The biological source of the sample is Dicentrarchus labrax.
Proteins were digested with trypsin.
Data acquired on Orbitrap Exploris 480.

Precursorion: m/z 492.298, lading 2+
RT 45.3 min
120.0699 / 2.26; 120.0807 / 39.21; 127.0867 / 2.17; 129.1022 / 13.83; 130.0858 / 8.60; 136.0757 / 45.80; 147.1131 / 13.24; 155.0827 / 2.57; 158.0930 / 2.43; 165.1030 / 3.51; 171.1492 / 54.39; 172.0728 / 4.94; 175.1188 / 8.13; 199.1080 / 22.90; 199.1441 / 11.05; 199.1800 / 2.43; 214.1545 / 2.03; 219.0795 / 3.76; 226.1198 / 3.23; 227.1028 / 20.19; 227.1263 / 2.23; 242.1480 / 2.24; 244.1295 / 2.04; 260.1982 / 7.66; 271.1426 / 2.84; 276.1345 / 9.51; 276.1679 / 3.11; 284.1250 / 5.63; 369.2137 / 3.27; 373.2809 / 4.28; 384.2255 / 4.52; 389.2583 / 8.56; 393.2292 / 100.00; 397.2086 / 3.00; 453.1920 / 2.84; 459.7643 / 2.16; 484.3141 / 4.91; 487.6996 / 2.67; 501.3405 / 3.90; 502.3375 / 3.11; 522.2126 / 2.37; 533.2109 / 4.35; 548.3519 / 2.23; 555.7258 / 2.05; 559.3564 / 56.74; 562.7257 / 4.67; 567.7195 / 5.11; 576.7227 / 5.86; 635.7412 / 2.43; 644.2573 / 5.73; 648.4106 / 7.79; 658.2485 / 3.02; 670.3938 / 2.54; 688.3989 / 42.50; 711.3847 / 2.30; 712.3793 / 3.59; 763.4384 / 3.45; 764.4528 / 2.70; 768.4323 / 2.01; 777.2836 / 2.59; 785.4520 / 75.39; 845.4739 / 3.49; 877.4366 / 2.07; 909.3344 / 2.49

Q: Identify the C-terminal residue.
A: Arginine (R)

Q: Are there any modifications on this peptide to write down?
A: No.

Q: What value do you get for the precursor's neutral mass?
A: By the relation M = (m/z − 1.00728) × 2, M is 982.581 Da.

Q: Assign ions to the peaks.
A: y1-17 158.0930; a2 171.1492; y1 175.1188; int PE-28 199.1080; b2 199.1441; int PE 227.1028; y2 276.1679; int PEG 284.1250; y7-18^2+ 384.2255; y7^2+ 393.2292; int PEGI 397.2086; y4 502.3375; y5 559.3564; y6-18 670.3938; y6 688.3989; y7-17 768.4323; y7 785.4520

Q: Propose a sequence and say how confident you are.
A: VVPEGILTR - 99%